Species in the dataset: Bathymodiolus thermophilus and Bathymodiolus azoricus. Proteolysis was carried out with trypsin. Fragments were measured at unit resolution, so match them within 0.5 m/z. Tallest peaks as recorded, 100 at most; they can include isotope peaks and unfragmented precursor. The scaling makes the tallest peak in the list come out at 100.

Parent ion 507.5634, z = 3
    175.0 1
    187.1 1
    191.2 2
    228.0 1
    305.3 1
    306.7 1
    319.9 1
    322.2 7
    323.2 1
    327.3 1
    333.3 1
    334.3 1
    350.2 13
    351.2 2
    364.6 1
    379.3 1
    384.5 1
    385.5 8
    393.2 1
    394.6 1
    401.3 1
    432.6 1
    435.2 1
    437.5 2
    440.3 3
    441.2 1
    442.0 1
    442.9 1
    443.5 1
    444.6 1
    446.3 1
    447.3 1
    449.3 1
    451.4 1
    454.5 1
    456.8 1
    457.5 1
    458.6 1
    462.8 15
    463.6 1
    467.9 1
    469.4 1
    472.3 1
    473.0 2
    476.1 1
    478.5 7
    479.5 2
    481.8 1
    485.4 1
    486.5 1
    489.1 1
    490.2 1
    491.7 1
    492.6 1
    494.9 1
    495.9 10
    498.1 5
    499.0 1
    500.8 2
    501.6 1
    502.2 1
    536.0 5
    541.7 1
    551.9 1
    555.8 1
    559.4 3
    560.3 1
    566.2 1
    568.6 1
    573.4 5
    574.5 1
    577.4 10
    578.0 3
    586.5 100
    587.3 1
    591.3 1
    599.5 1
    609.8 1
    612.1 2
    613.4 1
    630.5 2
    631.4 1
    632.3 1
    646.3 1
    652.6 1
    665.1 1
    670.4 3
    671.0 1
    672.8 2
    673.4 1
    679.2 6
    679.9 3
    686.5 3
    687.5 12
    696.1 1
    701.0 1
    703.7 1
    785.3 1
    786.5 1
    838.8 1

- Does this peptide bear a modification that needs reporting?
  No, none to report.

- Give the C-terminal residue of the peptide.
  The residue is arginine (R).

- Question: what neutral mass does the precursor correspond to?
  1519.668 Da = 3 × (m/z − 1.00728).

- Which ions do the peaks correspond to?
  559.4 y5+, 478.5 y9++, 536.0 y10++, 586.5 y11++, 350.2 b2+, 577.4 y11-H2O++, 385.5 y11-H2O+++, 670.4 y12-H2O++, 473.0 b8-H2O++, 322.2 a2+, 351.2 b2+ iso1, 560.3 y5+ iso1

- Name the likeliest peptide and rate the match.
  YWTDSTHAGTPER [99%]

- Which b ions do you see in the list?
  b2.

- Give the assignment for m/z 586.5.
  m/z 586.5: y11++, the last 11 residues (TDSTHAGTPER), charge 2+.

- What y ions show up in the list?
  y5, y9, y10 and y11.